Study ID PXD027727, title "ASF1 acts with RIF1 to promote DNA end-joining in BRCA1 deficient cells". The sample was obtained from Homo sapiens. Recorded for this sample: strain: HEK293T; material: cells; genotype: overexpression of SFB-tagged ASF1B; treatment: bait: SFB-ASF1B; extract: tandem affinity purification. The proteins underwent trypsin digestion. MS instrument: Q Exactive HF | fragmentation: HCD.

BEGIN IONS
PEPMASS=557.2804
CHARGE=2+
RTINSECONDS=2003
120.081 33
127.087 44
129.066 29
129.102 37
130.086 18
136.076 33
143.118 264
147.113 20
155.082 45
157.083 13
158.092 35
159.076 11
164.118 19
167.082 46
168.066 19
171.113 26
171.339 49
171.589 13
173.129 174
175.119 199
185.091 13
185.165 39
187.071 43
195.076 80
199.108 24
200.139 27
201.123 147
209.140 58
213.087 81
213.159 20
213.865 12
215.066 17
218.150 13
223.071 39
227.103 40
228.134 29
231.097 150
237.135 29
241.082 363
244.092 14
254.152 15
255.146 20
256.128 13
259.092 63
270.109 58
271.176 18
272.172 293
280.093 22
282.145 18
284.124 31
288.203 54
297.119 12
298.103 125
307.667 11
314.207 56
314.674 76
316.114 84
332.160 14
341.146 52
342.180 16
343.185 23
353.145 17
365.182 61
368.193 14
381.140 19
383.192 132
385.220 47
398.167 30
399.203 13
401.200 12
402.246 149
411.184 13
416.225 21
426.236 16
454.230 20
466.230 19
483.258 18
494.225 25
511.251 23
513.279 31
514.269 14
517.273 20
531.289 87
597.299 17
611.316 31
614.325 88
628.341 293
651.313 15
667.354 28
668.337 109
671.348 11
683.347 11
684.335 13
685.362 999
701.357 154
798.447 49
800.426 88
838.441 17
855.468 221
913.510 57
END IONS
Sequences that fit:
* EEGIGPENLR [almost certain]
Modified residues: none; Elemental formula: C46H76N14O18; Calculated monoisotopic mass: 1112.5462 Da; Matched intensity: 62%; Bond coverage: 8 of 9; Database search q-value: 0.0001; Protein: Acetyl-CoA carboxylase 1 (ACACA, Q13085); Organism: Homo sapiens; Residues the ladder does not order: none
Assignments: [(127.087, "int. GP-CO"), (143.118, "int. GI-CO"), (155.082, "int. GP"), (158.092, "y1-NH3+"), (159.076, "int. EG-CO"), (171.113, "int. GI"), (175.119, "y1+"), (187.071, "int. EG"), (199.108, "int. PE-CO"), (200.139, "int. NL-CO"), (227.103, "int. PE"), (228.134, "int. NL"), (231.097, "a2+"), (241.082, "b2-H2O+"), (244.092, "int. EN"), (259.092, "b2+"), (271.176, "y2-NH3+"), (284.124, "int. GPE"), (288.203, "y2+"), (298.103, "b3-H2O+"), (314.674, "y5++"), (316.114, "b3+"), (341.146, "int. PEN"), (343.185, "y6++"), (385.220, "y3-NH3+"), (398.167, "int. GPEN"), (402.246, "y3+"), (411.184, "b4-H2O+"), (454.230, "int. PENL"), (513.279, "y4-H2O+"), (531.289, "y4+"), (611.316, "y5-NH3+"), (628.341, "y5+"), (667.354, "y6-H2O+"), (668.337, "y6-NH3+"), (685.362, "y6+"), (798.447, "y7+"), (838.441, "y8-NH3+"), (855.468, "y8+")]